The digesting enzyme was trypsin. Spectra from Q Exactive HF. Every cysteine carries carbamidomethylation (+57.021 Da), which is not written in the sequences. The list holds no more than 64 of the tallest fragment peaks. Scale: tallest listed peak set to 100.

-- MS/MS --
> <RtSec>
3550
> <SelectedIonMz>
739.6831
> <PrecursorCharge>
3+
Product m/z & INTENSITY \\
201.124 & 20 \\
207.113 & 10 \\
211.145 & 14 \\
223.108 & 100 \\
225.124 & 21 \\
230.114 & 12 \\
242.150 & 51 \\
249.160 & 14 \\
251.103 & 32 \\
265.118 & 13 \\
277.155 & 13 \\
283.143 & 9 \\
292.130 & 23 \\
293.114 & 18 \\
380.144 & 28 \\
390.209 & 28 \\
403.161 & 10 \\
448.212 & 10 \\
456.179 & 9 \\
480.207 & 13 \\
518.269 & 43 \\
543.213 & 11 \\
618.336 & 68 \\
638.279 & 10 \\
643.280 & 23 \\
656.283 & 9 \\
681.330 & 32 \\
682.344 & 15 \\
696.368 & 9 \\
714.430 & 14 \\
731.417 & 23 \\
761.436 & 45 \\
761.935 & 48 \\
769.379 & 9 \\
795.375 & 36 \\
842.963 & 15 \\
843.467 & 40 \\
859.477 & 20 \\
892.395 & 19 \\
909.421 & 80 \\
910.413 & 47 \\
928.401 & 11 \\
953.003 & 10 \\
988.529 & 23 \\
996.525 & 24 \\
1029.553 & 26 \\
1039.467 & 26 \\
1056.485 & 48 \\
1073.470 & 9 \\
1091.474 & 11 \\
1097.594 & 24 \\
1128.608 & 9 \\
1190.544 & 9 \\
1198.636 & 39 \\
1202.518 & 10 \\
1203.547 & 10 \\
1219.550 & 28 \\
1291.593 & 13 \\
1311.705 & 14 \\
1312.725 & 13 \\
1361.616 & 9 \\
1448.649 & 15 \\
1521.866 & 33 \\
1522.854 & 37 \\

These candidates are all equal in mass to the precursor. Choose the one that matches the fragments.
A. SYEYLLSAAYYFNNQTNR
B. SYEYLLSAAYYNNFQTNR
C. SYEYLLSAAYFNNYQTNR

C, sequence SYEYLLSAAYFNNYQTNR. Matches among the b and y ions: 11 for A, 11 for B and 14 for C.

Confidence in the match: 99%
Annotation: 223.108 a2, 909.421 y7, 1056.485 y8, 518.269 y4, 795.375 y6, 251.103 b2, 681.330 y5, 1219.550 y9, 390.209 y3, 380.144 b3, 1039.467 y8-17, 892.395 y7-17, 1448.649 y12, 230.114 internal SAA, 543.213 b4, 1202.518 y9-17, 638.279 b5-18, 769.379 b6, 456.179 internal YEY, 656.283 b5, 1361.616 y11